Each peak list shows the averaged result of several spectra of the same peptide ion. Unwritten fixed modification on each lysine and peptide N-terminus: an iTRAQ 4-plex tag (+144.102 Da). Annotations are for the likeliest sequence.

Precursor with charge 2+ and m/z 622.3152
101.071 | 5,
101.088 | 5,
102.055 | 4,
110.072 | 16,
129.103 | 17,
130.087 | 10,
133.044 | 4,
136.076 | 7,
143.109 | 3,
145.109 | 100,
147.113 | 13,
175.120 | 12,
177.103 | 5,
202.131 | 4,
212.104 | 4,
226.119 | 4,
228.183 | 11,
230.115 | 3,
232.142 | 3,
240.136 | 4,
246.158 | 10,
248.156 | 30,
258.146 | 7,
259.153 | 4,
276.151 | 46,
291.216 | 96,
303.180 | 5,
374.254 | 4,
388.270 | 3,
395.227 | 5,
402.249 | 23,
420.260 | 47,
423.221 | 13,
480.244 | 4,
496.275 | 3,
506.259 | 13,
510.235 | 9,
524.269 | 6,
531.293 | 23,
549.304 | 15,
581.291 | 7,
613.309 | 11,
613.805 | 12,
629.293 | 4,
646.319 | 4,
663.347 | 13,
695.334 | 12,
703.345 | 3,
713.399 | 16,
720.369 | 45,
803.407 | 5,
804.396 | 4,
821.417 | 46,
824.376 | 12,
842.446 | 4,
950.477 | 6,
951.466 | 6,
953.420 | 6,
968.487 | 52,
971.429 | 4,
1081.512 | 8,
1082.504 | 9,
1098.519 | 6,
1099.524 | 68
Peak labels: imm. E at 102.055 | intact tag at 145.109 | a1+ at 248.156 | b1+ at 276.151 | y1+ at 291.216 | a2+ at 395.227 | y2-H2O+ at 402.249 | y2+ at 420.260 | b2+ at 423.221 | a3+ at 496.275 | b3-H2O+ at 506.259 | b3+ at 524.269 | y3-H2O+ at 531.293 | y3+ at 549.304 | b4+ at 581.291 | p-H2O++ at 613.309 | p-NH3++ at 613.805 | y4-NH3+ at 646.319 | y4+ at 663.347 | b5+ at 695.334 | y5-NH3+ at 703.345 | y5+ at 720.369 | y6-H2O+ at 803.407 | y6-NH3+ at 804.396 | y6+ at 821.417 | b6+ at 824.376 | y7-H2O+ at 950.477 | y7-NH3+ at 951.466 | b7+ at 953.420 | y7+ at 968.487
First choice: MFTGNEEK (99%)
Mods: only the fixed ones
Molecular formula: C48[13C]6H86N12[15N]2O17S
Calculated mass: 1242.6158 Da
From protein: Endonuclease ALBA3 (ALBA3, Q8IJX8)
Residues: 34-41
Organism: Plasmodium falciparum
Order not shown by the fragments: none

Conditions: The sample was prepared from Plasmodium falciparum. MS/MS fragmentation: HCD.